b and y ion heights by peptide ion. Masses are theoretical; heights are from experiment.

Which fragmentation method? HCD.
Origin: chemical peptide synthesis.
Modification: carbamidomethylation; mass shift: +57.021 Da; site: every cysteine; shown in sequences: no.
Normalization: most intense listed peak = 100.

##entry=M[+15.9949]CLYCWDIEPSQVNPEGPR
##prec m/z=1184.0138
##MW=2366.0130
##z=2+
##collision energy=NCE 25
m/z            rel. int. %    Ion
============================================
175.119        1              y1
272.172        3              y2
308.073        20             b2
329.193        12             y3
421.157        32             b3
458.236        1              y4
555.289        30             y5
584.221        15             b4
669.331        25             y6
744.251        8              b5
768.400        9              y7
896.458        4              y8
930.331        6              b6
973.939        1              y16(2+)
983.490        3              y9
1045.358       13             b7
1080.543       100            y10
1158.442       11             b8
1209.586       42             y11
1287.484       19             b9
1322.670       14             y12
1384.537       1              b10
1437.697       23             y13
1471.569       1              b11
1599.628       1              b12
1623.776       13             y14
1698.696       3              b13
1783.807       14             y15
1812.739       2              b14
1946.870       8              y16

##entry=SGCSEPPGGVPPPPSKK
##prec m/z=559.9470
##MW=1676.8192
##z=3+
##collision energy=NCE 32
m/z            rel. int. %    Ion
============================================
145.061        4              b2
147.113        7              y1
275.208        1              y2
278.676        2              y5(2+)
305.091        8              b3
327.203        13             y6(2+)
375.729        100            y7(2+)
392.123        1              b4
425.263        1              y8(2+)
459.293        2              y4
521.166        6              b5
530.811        3              y11(2+)
556.345        19             y5
579.338        57             y12(2+)
618.219        3              b6
643.859        1              y13(2+)
653.398        23             y6
687.375        5              y14(2+)
750.451        60             y7
767.390        3              y15(2+)
772.293        1              b8
795.901        1              y16(2+)
829.315        24             b9
928.383        16             b10
963.562        2              y10
1060.615       3              y11

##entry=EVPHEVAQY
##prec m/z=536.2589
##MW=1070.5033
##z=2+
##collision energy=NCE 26
m/z            rel. int. %    Ion
============================================
182.081        100            y1
229.118        15             b2
310.140        13             y2
381.693        7              b7(2+)
422.203        3              y7(2+)
445.722        10             b8(2+)
463.230        18             b4
592.273        8              b5
691.341        16             b6
762.378        51             b7
843.400        43             y7
890.437        50             b8

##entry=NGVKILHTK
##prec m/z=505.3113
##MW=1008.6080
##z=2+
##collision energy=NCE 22
m/z            rel. int. %    Ion
============================================
147.113        25             y1
172.072        19             b2
248.160        66             y2
271.140        72             b3
381.735        7              b7(2+)
385.219        20             y3
399.235        5              b4
419.779        19             y7(2+)
432.259        62             b8(2+)
448.290        27             y8(2+)
498.303        32             y4
512.319        18             b5
611.388        43             y5
625.403        15             b6
739.482        100            y6
762.462        50             b7
863.510        25             b8

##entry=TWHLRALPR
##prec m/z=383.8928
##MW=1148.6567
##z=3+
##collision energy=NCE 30
m/z            rel. int. %    Ion
============================================
175.119        3              y1
272.172        3              y2
288.134        4              b2
306.701        3              y5(2+)
347.693        1              b5(2+)
363.243        15             y6(2+)
383.211        7              b6(2+)
385.256        1              y3
425.193        2              b3
431.772        100            y7(2+)
456.293        3              y4
524.812        34             y8(2+)

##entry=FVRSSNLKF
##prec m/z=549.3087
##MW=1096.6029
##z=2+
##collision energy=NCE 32
m/z            rel. int. %    Ion
============================================
166.086        26             y1
247.144        3              b2
294.181        24             y2
346.180        4              b6(2+)
402.722        2              b7(2+)
403.245        4              b3
466.769        3              b8(2+)
475.775        15             y8(2+)
490.277        2              b4
577.309        5              b5
691.352        77             b6
804.436        100            b7
851.473        3              y7
932.531        8              b8

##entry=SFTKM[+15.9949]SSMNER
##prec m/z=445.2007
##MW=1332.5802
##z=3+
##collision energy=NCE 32
m/z            rel. int. %    Ion
============================================
175.119        70             y1
235.108        23             b2
304.162        21             y2
418.204        100            y3
499.723        25             y8(2+)
549.245        89             y4
550.247        61             y9(2+)
636.277        31             y5
723.309        83             y6
870.344        59             y7

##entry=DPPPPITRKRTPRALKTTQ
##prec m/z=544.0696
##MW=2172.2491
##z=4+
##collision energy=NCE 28
m/z            rel. int. %    Ion
============================================
147.076        9              y1
213.087        7              b2
248.124        1              y2
310.140        2              b3
508.298        1              y9(2+)
579.841        1              b10(2+)
589.695        3              y15(3+)
590.351        1              y5
622.046        34             y16(3+)
642.718        1              b17(3+)
654.397        100            y17(3+)
884.039        1              y15(2+)
932.566        1              y16(2+)

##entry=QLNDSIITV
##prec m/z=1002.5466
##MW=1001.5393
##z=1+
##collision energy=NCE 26
m/z            rel. int. %    Ion
============================================
219.134        3              y2
242.150        21             b2
332.218        4              y3
356.193        13             b3
445.302        2              y4
471.220        35             b4
558.252        57             b5
671.336        100            b6
761.404        4              y7
784.420        80             b7
885.468        26             b8

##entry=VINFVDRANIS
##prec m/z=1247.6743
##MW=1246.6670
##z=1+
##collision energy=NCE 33
m/z            rel. int. %    Ion
============================================
213.160        5              b2
327.203        27             b3
474.271        17             b4
560.315        100            y5
573.340        9              b5
675.342        8              y6
844.468        19             b7
921.479        8              y8
1029.548       16             b9
1142.632       25             b10